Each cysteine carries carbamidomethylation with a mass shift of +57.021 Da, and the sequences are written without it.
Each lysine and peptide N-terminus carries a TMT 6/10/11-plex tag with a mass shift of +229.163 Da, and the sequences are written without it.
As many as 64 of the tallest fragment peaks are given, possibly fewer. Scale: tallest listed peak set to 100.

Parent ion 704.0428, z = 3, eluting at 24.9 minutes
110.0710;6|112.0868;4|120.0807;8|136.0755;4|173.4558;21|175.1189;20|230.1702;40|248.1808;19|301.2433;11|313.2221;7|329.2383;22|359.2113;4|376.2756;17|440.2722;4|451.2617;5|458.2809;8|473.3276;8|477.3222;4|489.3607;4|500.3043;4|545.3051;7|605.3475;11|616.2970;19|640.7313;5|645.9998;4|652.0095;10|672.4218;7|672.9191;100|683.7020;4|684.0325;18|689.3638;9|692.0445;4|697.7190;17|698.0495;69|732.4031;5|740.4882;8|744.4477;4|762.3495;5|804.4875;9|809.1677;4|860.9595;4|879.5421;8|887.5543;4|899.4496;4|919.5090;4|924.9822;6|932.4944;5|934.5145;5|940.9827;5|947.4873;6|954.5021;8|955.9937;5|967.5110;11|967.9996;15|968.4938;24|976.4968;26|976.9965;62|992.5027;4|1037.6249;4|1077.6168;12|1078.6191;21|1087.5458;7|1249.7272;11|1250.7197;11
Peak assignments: none made
Possible peptides: none found
Neutral mass: 2109.107 Da

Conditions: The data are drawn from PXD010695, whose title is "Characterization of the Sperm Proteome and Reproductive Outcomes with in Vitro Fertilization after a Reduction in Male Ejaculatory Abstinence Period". The sample was prepared from Homo sapiens. Recorded for this sample: material: sperm from semen; clinical group: normal. For digestion, trypsin was used. Mass spectrometer Orbitrap Fusion, fragmentation HCD.